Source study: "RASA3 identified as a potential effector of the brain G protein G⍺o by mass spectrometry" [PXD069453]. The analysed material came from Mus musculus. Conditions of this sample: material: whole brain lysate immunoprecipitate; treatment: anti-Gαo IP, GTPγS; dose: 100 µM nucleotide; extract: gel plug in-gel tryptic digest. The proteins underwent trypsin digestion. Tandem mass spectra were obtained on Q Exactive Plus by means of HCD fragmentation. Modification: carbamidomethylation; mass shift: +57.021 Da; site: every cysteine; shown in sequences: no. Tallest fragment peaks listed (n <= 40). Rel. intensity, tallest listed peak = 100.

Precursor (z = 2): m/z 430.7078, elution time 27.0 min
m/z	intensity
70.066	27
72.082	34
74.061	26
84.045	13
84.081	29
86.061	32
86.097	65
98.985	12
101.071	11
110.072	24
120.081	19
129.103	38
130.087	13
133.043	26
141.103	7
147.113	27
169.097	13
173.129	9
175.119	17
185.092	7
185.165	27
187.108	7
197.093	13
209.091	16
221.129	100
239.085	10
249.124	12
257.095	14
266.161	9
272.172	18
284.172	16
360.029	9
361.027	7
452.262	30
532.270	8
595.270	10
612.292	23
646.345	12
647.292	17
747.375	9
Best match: TFCPAHK 0.98
Mods: only the fixed ones
Formula: C38H57N11O10S
Share of listed intensity explained: 52%
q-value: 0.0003
Taxon: Mus musculus
Measured neutral mass: 859.401 Da
Identified fragments:
* 70.07 = imm. P
* 74.06 = a1+
* 84.08 = imm. K-NH3
* 110.07 = imm. H
* 120.08 = imm. F
* 129.10 = y1-H2O+
* 130.09 = y1-NH3+
* 133.04 = imm. C(cam)
* 147.11 = y1+
* 221.13 = a2+
* 249.12 = b2+
* 266.16 = y2-H2O+
* 284.17 = y2+
* 452.26 = y4+
* 595.27 = y5-NH3+
* 612.29 = y5+